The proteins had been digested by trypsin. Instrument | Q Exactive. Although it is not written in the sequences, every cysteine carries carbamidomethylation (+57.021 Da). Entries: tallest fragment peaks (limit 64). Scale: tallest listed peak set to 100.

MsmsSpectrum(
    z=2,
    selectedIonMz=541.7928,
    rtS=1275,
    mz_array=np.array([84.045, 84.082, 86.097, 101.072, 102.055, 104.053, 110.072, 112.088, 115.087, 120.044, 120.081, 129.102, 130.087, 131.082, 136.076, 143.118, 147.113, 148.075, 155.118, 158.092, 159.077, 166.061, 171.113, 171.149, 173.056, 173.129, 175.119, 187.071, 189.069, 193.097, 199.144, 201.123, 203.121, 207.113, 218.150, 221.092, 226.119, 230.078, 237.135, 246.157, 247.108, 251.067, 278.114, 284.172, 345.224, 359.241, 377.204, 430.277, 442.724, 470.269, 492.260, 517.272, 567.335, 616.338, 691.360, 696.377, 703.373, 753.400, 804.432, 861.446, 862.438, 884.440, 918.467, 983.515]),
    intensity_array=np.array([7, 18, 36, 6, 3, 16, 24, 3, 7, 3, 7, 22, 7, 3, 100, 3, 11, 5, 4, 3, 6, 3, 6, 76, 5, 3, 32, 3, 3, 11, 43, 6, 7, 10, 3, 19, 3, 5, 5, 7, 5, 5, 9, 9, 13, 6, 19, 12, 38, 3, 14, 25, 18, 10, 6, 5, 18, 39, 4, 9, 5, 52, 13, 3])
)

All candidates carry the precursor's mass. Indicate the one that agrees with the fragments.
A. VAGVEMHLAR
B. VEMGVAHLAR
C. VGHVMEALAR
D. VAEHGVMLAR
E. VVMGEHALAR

Candidate E: VVMGEHALAR. Match counts for b and y ions: 6 for A, 7 for B, 6 for C, 6 for D and 14 for E.

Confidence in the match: 99%
Annotated peaks: 84.045 (imm E-H2O); 86.097 (imm L/I); 102.055 (imm E); 104.053 (imm M); 110.072 (imm H); 112.088 (imm R-NH3); 158.092 (y_1-NH3); 159.077 (internal GE-CO); 171.149 (a_2); 175.119 (y_1); 187.071 (internal GE); 189.069 (internal MG); 199.144 (b_2); 246.157 (y_2); 284.172 (y_5(2+)); 359.241 (y_3); 377.204 (y_7(2+)); 430.277 (y_4); 442.724 (y_8(2+)); 492.260 (y_9(2+)); 567.335 (y_5); 696.377 (y_6); 753.400 (y_7); 884.440 (y_8); 983.515 (y_9)
Apparently also in the isolation window: YGGTSVGDVAR [z=2] - 221.092 (b_2); 278.114 (b_3); 345.224 (y_3); 517.272 (y_5); 616.338 (y_6); 703.373 (y_7); 861.446 (y_9); 918.467 (y_10)